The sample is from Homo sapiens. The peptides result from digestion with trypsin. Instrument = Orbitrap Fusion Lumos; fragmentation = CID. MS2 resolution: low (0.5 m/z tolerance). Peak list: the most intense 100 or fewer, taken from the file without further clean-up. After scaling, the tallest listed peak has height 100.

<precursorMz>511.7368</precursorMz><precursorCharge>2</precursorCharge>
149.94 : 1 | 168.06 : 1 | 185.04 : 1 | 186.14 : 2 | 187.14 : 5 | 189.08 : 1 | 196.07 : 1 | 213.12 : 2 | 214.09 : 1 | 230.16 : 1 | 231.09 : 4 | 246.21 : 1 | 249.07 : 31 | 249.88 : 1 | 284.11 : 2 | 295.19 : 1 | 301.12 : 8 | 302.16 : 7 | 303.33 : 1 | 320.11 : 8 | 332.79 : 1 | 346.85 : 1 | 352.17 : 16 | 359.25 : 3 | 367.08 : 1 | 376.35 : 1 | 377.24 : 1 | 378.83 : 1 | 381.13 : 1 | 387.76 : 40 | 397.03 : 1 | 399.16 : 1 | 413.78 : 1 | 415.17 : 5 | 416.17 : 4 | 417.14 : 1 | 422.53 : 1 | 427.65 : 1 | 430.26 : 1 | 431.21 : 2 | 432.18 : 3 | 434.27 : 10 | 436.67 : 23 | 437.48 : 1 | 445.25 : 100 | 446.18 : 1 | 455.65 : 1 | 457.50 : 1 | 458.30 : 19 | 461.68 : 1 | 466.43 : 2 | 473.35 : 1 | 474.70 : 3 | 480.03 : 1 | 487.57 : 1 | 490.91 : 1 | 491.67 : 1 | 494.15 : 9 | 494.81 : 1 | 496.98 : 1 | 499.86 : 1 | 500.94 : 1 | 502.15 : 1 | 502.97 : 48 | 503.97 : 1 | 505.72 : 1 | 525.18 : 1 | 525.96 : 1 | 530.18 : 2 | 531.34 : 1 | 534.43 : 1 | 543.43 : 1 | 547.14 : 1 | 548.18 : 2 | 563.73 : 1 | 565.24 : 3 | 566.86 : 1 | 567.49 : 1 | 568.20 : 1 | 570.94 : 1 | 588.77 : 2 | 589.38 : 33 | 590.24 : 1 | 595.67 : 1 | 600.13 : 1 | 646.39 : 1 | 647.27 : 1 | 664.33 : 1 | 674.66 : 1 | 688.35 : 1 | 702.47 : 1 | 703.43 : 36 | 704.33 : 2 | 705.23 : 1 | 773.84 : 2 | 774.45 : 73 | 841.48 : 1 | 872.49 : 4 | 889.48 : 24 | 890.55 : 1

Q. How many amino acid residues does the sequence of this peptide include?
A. 7 residues in total.

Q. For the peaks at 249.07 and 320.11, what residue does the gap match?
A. A difference of 71.04 is observed; it matches alanine (A), residue mass 71.04.

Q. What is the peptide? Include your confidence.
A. (tmt)-EVMNADD
Match probability: 0.99

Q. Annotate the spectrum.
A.
231.09 y2-H2O
249.07 y2
320.11 y3
359.25 b1
434.27 y4
458.30 b2
502.97 precursor-H2O++
548.18 y5-NH3
565.24 y5
589.38 b3
590.24 b3 isotope
703.43 b4
704.33 b4 isotope
774.45 b5
872.49 b6-NH3
889.48 b6
890.55 b6 isotope

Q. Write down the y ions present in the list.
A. y2, y3, y4 and y5.

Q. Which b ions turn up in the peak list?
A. b1, b2, b3, b4, b5 and b6.

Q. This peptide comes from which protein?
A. SNW domain-containing protein 1 (SNW1, Q13573), residues 123 to 129.